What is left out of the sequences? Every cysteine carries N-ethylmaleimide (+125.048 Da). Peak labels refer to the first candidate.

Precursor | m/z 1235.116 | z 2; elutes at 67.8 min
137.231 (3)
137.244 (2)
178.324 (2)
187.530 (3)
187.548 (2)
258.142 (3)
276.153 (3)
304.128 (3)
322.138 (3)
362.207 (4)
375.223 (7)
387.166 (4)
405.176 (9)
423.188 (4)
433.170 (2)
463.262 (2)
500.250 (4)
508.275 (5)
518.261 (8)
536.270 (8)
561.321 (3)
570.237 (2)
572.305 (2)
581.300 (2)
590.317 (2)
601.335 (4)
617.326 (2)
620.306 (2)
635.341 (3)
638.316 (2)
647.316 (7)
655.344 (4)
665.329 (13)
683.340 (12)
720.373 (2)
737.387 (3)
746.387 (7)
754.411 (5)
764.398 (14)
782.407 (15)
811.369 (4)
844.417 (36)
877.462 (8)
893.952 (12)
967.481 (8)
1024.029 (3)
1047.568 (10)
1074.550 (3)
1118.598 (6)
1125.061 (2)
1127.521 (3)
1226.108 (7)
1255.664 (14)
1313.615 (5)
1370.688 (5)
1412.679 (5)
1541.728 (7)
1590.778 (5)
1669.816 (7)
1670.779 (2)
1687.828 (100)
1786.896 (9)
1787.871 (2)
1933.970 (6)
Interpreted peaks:
276.153 → y2 +EK
375.223 → y3 +V
561.321 → y5 +SV
877.462 → y8 +STQ
1047.568 → y10 +GI
1118.598 → y11 +A
1255.664 → y12 +H
1370.688 → y13 +D
1590.778 → y15 +GY
1687.828 → y16 +P
844.417 → y16++
1786.896 → y17 +V
893.952 → y17++
1933.970 → y18 +F
967.481 → y18++
1024.029 → y19++ +L
1074.550 → y20++ +T
322.138 → b3 +GYT
423.188 → b4 +T
536.270 → b5 +L
683.340 → b6 +F
782.407 → b7 +V
258.142 → y2-H2O
1669.816 → y16-H2O
304.128 → b3-H2O
405.176 → b4-H2O
518.261 → b5-H2O
665.329 → b6-H2O
764.398 → b7-H2O
508.275 → a5
655.344 → a6
754.411 → a7
1226.108 → precursor-H2O++
362.207 → int. TLF
433.170 → int. PGYD
Putative peptide: GYTTLFVPGYDHAGISTQSVVEK
Confidence: 99%
Matched intensity: 79% | Cleavages seen: 14 of 22 | Neutral mass: 2468.217 Da | Order taken from the database: G1-T3, G9-Y10, G14-I15, S16-Q18, S19-V20, E22-K23

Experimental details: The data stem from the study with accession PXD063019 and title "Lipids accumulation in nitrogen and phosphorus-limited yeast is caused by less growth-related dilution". The study covers Yarrowia lipolytica and Rhodotorula toruloides. The enzyme used for digestion was trypsin. Ion dissociation was performed by HCD.